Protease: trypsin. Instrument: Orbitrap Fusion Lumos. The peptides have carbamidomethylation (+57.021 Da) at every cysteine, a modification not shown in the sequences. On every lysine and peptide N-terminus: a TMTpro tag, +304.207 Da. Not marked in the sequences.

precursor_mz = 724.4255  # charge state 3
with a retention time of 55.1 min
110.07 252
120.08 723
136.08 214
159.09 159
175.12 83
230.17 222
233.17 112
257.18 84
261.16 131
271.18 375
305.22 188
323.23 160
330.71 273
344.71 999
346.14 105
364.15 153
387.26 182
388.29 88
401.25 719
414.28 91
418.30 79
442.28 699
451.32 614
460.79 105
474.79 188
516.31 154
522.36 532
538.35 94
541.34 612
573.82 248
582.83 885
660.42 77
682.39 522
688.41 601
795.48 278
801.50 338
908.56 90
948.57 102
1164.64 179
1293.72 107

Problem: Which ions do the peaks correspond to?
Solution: [(451.32, "y1"), (522.36, "y2"), (682.39, "y3"), (795.48, "y4"), (908.56, "y5"), (442.28, "b1"), (541.34, "b2"), (271.18, "b2^2"), (688.41, "b3"), (344.71, "b3^2"), (801.50, "b4"), (401.25, "b4^2"), (948.57, "b5"), (474.79, "b5^2"), (1164.64, "b7"), (582.83, "b7^2"), (516.31, "b6-H2O^2"), (573.82, "b7-H2O^2"), (414.28, "a1"), (660.42, "a3"), (233.17, "internal FL-CO"), (261.16, "internal FL"), (346.14, "internal FTD-H2O"), (364.15, "internal FTD"), (110.07, "Imm-H"), (120.08, "Imm-F"), (305.22, "whole tag")]

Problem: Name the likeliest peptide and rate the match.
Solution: {"HVFLFTDVLLCAK": 0.99}

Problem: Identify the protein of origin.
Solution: Active breakpoint cluster region-related protein (Abr, Q5SSL4), residues 320 to 332.

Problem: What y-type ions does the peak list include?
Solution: y1, y2, y3, y4 and y5.

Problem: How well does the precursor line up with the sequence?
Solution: The m/z should be 724.4229 in theory, so the error is +3.5 ppm.